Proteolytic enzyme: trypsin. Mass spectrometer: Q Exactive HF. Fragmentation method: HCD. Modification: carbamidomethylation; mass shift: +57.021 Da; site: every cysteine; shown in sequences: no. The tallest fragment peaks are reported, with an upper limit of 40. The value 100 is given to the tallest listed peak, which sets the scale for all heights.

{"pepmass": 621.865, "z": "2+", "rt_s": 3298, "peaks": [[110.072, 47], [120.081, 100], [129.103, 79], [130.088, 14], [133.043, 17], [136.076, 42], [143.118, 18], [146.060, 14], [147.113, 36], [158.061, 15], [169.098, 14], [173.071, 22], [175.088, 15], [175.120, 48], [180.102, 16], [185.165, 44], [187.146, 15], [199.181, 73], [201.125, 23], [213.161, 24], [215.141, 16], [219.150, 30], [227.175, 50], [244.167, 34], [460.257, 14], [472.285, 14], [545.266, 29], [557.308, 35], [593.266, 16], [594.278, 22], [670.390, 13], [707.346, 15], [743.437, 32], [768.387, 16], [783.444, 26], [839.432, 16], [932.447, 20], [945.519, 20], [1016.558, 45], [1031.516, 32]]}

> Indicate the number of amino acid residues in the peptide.
Residues: 11.

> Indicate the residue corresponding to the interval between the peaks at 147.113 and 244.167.
Observed 97.054, residue mass 97.053, matched to proline (P).

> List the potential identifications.
LLAFQNAQLPK (firm)

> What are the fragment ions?
m/z 120.081: F immonium
m/z 129.103: y1-18
m/z 130.088: y1-17
m/z 147.113: y1
m/z 199.181: a2
m/z 227.175: b2
m/z 244.167: y2
m/z 460.257: internal LAFQ
m/z 670.390: y6
m/z 945.519: y8
m/z 1016.558: y9

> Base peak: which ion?
m/z 120.081 is identified as F immonium, representing the immonium ion of phenylalanine.